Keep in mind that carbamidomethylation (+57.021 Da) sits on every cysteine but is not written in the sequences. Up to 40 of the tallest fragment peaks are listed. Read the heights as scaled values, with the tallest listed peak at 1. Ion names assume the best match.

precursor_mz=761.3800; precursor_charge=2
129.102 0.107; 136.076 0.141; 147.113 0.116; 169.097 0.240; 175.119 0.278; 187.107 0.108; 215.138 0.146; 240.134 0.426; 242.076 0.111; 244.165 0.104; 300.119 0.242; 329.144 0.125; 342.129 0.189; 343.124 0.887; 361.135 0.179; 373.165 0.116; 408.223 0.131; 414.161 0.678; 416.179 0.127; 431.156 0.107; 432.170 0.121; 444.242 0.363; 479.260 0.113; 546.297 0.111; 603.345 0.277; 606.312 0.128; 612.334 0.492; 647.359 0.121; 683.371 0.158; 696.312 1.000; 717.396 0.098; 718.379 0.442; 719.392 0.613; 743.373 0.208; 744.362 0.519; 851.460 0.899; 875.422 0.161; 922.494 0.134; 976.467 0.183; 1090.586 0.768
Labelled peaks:
| m/z | ion |
|---|---|
| 147.11 | y1 +K |
| 444.24 | y4 +PAE |
| 612.33 | y6 +AP |
| 683.37 | y7 +A |
| 851.46 | y9 +PA |
| 922.49 | y10 +A |
| 1090.59 | y12 +PA |
| 361.14 | b3 +(carb)-SET |
| 432.17 | b4 +A |
| 129.10 | y1-H2O |
| 242.08 | b2-H2O |
| 343.12 | b3-H2O |
| 414.16 | b4-H2O |
| 169.10 | internal AP |
| 240.13 | internal APA |
| 408.22 | internal PAAPA |
| 479.26 | internal PAAPAA |
Best candidate: (carb)-SETAPAAPAAAPPAEK (prob. 98%)
Modified residues: carbamylation on the N-terminus
Share of listed intensity explained: 52%
Cleavages seen: 8 of 15
Protein's organism: Homo sapiens
Measured neutral mass: 1520.745 Da
Order not fixed by the main ion series: S1-T3, P5-A6, P8-A9, A11-P12, P13-E15

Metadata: Derived from Homo sapiens. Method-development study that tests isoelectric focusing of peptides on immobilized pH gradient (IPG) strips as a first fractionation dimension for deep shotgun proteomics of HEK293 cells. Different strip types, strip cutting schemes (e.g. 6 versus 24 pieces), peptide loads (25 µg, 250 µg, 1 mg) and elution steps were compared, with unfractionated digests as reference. Conditions of this sample: run type: fraction series; strain: HEK293; material: cells; dose: 250 µg peptide; fraction: 01. For digestion, trypsin was used. Note that fragmentation was by HCD.